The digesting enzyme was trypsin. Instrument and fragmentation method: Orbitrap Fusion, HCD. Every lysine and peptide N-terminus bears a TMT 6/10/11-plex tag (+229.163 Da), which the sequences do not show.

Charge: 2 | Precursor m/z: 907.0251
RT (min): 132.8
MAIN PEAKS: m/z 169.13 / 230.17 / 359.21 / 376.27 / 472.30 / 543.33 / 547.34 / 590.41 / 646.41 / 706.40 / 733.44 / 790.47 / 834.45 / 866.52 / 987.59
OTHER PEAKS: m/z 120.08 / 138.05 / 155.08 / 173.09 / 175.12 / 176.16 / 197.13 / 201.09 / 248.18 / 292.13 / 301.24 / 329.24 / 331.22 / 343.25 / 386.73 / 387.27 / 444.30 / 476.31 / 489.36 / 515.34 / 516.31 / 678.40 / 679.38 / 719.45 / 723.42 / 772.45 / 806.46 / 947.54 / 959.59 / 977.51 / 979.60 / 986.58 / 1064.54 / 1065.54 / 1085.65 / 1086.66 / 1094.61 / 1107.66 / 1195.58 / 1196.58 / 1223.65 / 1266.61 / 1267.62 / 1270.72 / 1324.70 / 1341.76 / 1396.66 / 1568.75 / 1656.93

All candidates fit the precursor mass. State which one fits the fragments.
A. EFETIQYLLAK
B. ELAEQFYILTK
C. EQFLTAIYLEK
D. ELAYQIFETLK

Answer: D
Matches among the b and y ions: 3 for A, 8 for B, 2 for C and 18 for D.

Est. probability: 99%
Ions assigned: 230.17 -> cleaved tag | 359.21 -> b1 | 834.45 -> b5 | 543.33 -> b3 | 472.30 -> b2 | 376.27 -> y1 | 866.52 -> y5 | 706.40 -> b4 | 590.41 -> y3 | 947.54 -> b6 | 719.45 -> y4 | 331.22 -> a1 | 489.36 -> y2 | 979.60 -> y6 | 806.46 -> a5 | 444.30 -> a2 | 120.08 -> Imm-F | 292.13 -> int. YQ | 1223.65 -> b8 | 1094.61 -> b7 | 678.40 -> a4 | 1341.76 -> y9 | 515.34 -> a3 | 1270.72 -> y8 | 1324.70 -> b9 | 1107.66 -> y7
Likely interfering peptide: VFAVSGPVVTAEAM(ox)SGSAMYELVR, 3+, precursor 906.14. Ions: 175.12 -> y1 | 387.27 -> y3 | 476.31 -> b2 | 516.31 -> y4 | 547.34 -> b3 | 646.41 -> b4 | 679.38 -> y5 | 733.44 -> b5 | 790.47 -> b6 | 986.58 -> b8 | 1085.65 -> b9